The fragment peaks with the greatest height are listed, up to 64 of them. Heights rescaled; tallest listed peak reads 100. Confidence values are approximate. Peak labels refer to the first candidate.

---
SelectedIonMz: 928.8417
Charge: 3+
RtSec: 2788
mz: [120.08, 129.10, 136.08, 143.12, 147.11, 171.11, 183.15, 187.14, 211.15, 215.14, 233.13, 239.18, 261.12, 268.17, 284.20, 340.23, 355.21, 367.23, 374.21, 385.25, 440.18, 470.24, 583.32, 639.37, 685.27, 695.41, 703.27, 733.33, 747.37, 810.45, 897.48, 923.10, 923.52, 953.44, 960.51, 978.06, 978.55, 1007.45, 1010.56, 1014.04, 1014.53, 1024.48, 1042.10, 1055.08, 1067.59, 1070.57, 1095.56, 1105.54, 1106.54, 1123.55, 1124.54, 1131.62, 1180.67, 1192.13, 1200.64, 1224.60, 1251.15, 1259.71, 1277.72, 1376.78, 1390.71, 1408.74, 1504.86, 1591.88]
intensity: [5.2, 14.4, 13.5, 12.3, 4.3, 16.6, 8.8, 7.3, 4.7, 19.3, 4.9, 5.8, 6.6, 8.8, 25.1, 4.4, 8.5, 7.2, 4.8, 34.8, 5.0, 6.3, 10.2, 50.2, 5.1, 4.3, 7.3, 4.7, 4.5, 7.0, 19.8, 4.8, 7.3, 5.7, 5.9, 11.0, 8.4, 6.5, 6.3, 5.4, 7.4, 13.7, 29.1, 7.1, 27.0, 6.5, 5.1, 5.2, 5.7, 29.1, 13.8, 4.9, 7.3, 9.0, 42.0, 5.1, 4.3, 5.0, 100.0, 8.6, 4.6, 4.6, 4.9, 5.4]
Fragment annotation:
- y1, 147.11
- y3, 355.21
- y4, 470.24
- y5, 583.32
- y7, 810.45
- y8, 897.48
- y9, 1010.56
- y10, 1067.59
- y11, 1180.67
- y12, 1277.72
- y12^2, 639.37
- y13, 1376.78
- y15, 1504.86
- y16, 1591.88
- y20^2, 1014.04
- y21^2, 1070.57
- y23^2, 1200.64
- y24^2, 1251.15
- b2, 171.11
- b3, 284.20
- b4, 385.25
- y1-H2O, 129.10
- y12-H2O, 1259.71
- y23-NH3^2, 1192.13
- b4-H2O, 367.23
- b14-H2O, 1390.71
- a2, 143.12
- int(PL-CO), 183.15
- int(LT-CO), 187.14
- int(PL), 211.15
- int(LT), 215.14
- int(PY-CO), 233.13
- int(PY), 261.12
- int(AVP), 268.17
- int(PYL), 374.21
- imm(Y), 136.08
- y20^2 isotope, 1014.53
Sequences that fit:
#1 GLLTPYLGNTYSGAVPLGLSNILDHAK [99%]
Elemental formula: C127H202N32O38
Precursor error: +6.3 ppm
Backbone bonds with an ion: 18 of 26
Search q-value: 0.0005
Source protein: Hydroxymethylglutaryl-CoA synthase (MMP1211, Q6LXY3)
Protein positions: 262-288
Measured neutral mass: 2783.503 Da
Specificity: one end was not made by the enzyme
Order taken from the database: G1-L2, P5-Y6, G8-Y11, G13-A14, N21-I22, H25-A26

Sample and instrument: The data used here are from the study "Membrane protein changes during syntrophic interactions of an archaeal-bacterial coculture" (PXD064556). Organisms in this study: Nitratidesulfovibrio vulgaris str. Hildenborough and Methanococcus maripaludis S2. Proteolysis: trypsin. Recorded with HCD fragmentation (instrument: Orbitrap Exploris 480).